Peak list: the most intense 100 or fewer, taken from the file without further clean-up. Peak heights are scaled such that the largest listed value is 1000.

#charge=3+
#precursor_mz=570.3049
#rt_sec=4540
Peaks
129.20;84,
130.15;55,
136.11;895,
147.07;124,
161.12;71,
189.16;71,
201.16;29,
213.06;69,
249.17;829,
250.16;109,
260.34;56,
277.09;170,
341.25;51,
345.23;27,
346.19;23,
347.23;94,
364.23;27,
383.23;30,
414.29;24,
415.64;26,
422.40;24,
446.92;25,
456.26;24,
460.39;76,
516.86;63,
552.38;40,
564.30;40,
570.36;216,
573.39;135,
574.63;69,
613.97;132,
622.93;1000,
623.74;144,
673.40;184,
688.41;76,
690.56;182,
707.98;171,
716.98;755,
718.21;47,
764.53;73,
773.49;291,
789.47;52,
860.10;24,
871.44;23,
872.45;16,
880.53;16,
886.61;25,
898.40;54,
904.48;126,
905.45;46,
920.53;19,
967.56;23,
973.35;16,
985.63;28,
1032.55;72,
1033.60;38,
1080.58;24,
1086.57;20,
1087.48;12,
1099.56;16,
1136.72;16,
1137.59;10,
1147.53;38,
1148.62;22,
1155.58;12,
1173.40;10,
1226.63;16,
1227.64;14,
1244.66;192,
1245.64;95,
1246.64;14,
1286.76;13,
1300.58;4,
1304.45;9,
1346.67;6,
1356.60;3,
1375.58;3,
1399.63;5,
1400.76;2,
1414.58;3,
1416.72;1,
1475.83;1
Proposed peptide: YLSTPDKDTDLLSLK
Match probability: 99%
Could also be: none in contention
Calculated mass: 1707.8931 Da | Precursor error: -0.1 ppm | Explained intensity: 70% | Cleavages seen: 12 of 14 | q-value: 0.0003 | Protein's organism: Danio rerio | Measured neutral mass: 1707.893 Da
Peak labels: y1+ at 147.07, y3+ at 347.23, y4+ at 460.39, y5+ at 573.39, y6+ at 688.41, y7+ at 789.47, y8+ at 904.48, y9+ at 1032.55, y9++ at 516.86, y10+ at 1147.53, y11+ at 1244.66, y11++ at 622.93, y13++ at 716.98, b2+ at 277.09, b3+ at 364.23, y1-H2O+ at 129.20, y11-H2O++ at 613.97, y13-H2O++ at 707.98, y14-H2O++ at 764.53, a2+ at 249.17, parent-H2O+++ at 564.30, imm(Y) at 136.11, y8+ 13C at 905.45, y9+ 13C at 1033.60, y10+ 13C at 1148.62, y11+ 13C at 1245.64

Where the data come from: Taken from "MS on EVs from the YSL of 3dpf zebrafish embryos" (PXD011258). The sample was taken from Danio rerio. The sample: material: extracellular vesicles. Enzymatic digestion was performed using trypsin. How were the spectra acquired? On LTQ Orbitrap, using HCD. Expect fragment mass errors of up to 0.5 m/z.